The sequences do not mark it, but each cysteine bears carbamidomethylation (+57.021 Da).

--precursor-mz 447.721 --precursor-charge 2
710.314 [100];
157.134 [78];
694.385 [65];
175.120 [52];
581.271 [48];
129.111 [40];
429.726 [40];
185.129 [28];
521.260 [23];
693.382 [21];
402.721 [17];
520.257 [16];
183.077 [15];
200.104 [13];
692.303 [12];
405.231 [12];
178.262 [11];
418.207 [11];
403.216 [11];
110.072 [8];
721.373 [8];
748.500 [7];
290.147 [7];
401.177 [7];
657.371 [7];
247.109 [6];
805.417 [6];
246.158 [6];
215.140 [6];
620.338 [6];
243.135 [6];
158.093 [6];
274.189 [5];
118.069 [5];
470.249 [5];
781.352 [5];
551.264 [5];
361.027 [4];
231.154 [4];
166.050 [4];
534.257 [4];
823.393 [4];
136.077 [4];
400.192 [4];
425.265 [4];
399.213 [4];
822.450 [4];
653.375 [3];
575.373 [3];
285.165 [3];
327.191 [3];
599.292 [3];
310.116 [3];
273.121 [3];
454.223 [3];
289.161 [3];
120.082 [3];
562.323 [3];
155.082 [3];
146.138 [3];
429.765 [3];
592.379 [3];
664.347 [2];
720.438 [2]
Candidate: ALEYQDR
Certainty: 0.99
Chemical formula: C38H59N11O14 | Calculated mass: 893.4243 Da | Backbone bonds with an ion: 6 of 6 | Protein: 4-hydroxy-tetrahydrodipicolinate synthase (dapAch2, Q2KAF2) | Location: 230-236 | Protein's organism: Rhizobium etli | Order taken from the database: none
Fragment assignments:
710.314 [100] = y(5);
157.134 [78] = a(2);
694.385 [65] = unknown;
175.120 [52] = y(1);
581.271 [48] = y(4);
129.111 [40] = unknown;
429.726 [40] = unknown;
185.129 [28] = b(2);
521.260 [23] = unknown;
693.382 [21] = unknown;
402.721 [17] = unknown;
520.257 [16] = unknown;
183.077 [15] = unknown;
200.104 [13] = unknown;
692.303 [12] = y(5)-H2O;
405.231 [12] = unknown;
178.262 [11] = unknown;
418.207 [11] = y(3);
403.216 [11] = unknown;
110.072 [8] = unknown;
721.373 [8] = unknown;
748.500 [7] = unknown;
290.147 [7] = y(2);
401.177 [7] = y(3)-NH3;
657.371 [7] = unknown;
247.109 [6] = unknown;
805.417 [6] = unknown;
246.158 [6] = unknown;
215.140 [6] = internal LE-CO;
620.338 [6] = unknown;
243.135 [6] = internal LE;
158.093 [6] = y(1)-NH3;
274.189 [5] = unknown;
118.069 [5] = unknown;
470.249 [5] = unknown;
781.352 [5] = unknown;
551.264 [5] = unknown;
361.027 [4] = unknown;
231.154 [4] = unknown;
166.050 [4] = unknown;
534.257 [4] = internal LEYQ;
823.393 [4] = y(6);
136.077 [4] = immonium Y;
400.192 [4] = y(3)-H2O;
425.265 [4] = unknown;
399.213 [4] = unknown;
822.450 [4] = unknown;
653.375 [3] = unknown;
575.373 [3] = unknown;
285.165 [3] = unknown;
327.191 [3] = unknown;
599.292 [3] = unknown;
310.116 [3] = unknown;
273.121 [3] = y(2)-NH3;
454.223 [3] = unknown;
289.161 [3] = unknown;
120.082 [3] = unknown;
562.323 [3] = unknown;
155.082 [3] = unknown;
146.138 [3] = unknown;
429.765 [3] = unknown;
592.379 [3] = unknown;
664.347 [2] = unknown;
720.438 [2] = unknown

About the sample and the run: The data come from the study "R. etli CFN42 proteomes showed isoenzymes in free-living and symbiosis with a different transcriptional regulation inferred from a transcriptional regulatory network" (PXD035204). The specimen is from Rhizobium etli CFN 42. Enzyme: trypsin. Data were collected with HCD fragmentation on LTQ.